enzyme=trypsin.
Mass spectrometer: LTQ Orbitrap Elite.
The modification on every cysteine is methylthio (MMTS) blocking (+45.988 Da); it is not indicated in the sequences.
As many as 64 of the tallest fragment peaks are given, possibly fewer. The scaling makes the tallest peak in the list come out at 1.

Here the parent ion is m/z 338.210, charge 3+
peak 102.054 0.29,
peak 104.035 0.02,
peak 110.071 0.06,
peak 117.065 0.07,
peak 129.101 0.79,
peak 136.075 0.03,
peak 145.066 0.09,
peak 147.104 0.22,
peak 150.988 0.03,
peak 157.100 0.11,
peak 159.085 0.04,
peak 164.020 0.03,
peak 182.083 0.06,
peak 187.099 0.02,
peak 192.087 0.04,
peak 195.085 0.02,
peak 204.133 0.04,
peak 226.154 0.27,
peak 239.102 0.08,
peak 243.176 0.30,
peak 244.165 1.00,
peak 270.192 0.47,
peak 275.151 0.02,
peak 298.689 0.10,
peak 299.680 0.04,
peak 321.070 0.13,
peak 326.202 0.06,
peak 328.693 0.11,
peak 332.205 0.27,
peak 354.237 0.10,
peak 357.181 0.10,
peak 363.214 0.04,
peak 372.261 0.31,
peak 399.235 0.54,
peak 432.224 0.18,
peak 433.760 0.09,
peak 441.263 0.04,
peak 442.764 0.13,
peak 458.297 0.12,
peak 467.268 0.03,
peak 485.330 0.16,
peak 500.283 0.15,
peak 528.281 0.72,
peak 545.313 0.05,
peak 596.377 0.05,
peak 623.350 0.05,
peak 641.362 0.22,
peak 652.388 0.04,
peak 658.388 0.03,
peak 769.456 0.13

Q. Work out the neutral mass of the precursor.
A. Evaluating 3 × (m/z − 1.00728) gives 1011.608 Da.

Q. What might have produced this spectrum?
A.
1) RIEELKPK	confident

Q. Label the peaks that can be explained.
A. [(102.054, "imm. E"), (129.101, "y1-18"), (226.154, "y2-18"), (243.176, "y4^2"), (244.165, "y2"), (270.192, "b2"), (298.689, "y5-18^2"), (332.205, "p-18^3"), (363.214, "y6-18^2"), (372.261, "y3"), (399.235, "b3"), (433.760, "b7^2"), (500.283, "a4"), (528.281, "b4"), (596.377, "y5-18"), (623.350, "b5-18"), (641.362, "b5"), (769.456, "b6")]

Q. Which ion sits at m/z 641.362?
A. The annotation at m/z 641.362 is b5, which stands for the first 5 residues (RIEEL), charge 1+.

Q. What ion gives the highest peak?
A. For m/z 244.165, the assignment is y2: the last 2 residues (PK), charge 1+.

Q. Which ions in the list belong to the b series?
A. b2, b3, b4, b5, b6 and b7.